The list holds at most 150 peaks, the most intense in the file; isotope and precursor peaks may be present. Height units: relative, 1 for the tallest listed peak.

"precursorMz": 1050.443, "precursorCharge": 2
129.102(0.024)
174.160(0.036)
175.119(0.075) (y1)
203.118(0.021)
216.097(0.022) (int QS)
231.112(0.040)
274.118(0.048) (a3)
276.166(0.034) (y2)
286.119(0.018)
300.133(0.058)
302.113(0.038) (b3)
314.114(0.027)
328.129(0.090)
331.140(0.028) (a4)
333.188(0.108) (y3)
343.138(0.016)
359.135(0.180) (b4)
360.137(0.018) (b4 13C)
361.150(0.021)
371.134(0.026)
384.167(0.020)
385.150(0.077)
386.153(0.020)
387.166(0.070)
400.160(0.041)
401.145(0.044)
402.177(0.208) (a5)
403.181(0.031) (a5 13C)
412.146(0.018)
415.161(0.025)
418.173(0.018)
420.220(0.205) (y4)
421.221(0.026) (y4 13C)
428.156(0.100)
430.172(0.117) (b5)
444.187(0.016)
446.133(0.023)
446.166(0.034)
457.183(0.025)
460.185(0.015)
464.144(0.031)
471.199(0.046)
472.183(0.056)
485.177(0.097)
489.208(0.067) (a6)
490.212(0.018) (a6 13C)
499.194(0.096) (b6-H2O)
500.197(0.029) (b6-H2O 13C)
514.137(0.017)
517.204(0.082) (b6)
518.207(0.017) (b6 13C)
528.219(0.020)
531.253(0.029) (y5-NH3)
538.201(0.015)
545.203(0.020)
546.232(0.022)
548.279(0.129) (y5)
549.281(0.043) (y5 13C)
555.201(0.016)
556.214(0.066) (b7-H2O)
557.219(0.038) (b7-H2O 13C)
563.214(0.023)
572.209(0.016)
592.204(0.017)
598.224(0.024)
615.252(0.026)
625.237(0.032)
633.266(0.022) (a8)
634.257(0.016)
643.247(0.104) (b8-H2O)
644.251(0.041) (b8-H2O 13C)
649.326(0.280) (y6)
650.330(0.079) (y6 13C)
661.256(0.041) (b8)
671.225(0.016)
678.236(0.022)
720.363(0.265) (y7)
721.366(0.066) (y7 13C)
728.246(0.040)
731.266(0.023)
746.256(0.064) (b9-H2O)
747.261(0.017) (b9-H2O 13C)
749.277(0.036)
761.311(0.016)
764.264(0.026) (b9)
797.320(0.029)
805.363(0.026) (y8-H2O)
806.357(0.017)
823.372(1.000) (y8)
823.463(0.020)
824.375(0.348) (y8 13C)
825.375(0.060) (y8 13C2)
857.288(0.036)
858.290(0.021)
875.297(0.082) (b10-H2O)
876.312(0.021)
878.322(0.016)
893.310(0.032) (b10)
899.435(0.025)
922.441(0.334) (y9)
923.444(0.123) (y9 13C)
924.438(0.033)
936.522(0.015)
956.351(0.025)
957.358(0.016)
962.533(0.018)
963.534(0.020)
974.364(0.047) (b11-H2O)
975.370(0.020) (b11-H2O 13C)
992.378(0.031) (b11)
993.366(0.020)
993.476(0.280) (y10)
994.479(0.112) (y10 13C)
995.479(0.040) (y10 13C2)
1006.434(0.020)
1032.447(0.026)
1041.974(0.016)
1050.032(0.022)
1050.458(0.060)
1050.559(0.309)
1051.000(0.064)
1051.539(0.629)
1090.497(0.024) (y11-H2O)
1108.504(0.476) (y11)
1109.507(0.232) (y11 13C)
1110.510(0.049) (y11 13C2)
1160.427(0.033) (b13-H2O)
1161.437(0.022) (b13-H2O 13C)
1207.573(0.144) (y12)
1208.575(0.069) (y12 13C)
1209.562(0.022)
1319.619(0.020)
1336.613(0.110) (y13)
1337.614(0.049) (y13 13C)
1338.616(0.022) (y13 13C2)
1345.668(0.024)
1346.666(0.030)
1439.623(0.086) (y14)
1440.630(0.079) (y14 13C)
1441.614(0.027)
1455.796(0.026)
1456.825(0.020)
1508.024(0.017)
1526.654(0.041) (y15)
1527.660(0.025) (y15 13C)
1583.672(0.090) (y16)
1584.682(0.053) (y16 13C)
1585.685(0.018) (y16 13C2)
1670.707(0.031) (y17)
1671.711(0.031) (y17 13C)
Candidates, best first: {"D[Dehydrated]GFGASGSCEVDAVCATQSGTR": "85%"}
Modifications: dehydration on D1
Matched intensity: 68%
Neutral mass: 2098.871 Da
Residues whose order the peaks leave open: D1-F3

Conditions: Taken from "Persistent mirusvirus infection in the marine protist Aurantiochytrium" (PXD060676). Cell pellets lysed in NP-40/deoxycholate buffer, benzonase-treated, SDS/DTT denatured, alkylated, bead-based (SP3-like) cleanup, trypsin/Lys-C digestion, SPE desalting; nanoLC C18 on Orbitrap Fusion Lumos, DDA or DIA with three gas-phase m/z range injections. The proteins underwent trypsin digestion. Note that the data were acquired on Orbitrap Fusion Lumos with HCD fragmentation.